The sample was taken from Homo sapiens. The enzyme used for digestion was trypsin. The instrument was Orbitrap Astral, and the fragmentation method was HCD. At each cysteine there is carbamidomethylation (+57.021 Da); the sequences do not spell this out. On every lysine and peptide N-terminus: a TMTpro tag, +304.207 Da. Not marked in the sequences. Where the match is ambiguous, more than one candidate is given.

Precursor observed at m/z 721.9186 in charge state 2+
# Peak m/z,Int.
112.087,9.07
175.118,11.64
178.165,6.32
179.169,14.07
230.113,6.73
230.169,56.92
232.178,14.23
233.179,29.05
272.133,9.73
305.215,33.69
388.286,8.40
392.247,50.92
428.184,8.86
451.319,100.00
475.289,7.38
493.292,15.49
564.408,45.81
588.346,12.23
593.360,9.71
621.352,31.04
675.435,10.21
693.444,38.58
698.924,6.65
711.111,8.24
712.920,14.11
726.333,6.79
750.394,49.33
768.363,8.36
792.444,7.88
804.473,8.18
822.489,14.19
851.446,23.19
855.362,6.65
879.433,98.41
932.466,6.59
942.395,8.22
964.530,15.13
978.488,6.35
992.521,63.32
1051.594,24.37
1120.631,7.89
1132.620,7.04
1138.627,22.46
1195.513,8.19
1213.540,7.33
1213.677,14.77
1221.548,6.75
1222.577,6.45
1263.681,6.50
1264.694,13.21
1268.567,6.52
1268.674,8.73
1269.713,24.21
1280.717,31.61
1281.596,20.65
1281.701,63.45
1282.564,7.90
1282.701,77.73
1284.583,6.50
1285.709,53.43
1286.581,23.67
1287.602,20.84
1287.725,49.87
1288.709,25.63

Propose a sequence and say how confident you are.
STQEEIK
Probability correct: 0.99
Other candidates: none

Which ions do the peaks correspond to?
451.319 [y1] | 564.408 [y2] | 693.444 [y3] | 822.489 [y4] | 1051.594 [y6] | 392.247 [b1] | 493.292 [b2] | 621.352 [b3] | 750.394 [b4] | 879.433 [b5] | 992.521 [b6] | 675.435 [y3-H2O] | 804.473 [y4-H2O] | 593.360 [a3] | 851.446 [a5] | 964.530 [a6] | 712.920 [precursor-H2O^2] | 230.113 [int TQ] | 305.215 [whole tag]

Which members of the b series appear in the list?
b1, b2, b3, b4, b5 and b6.

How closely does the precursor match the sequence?
Computed m/z 721.9210, giving -3.3 ppm error.

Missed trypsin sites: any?
It has none.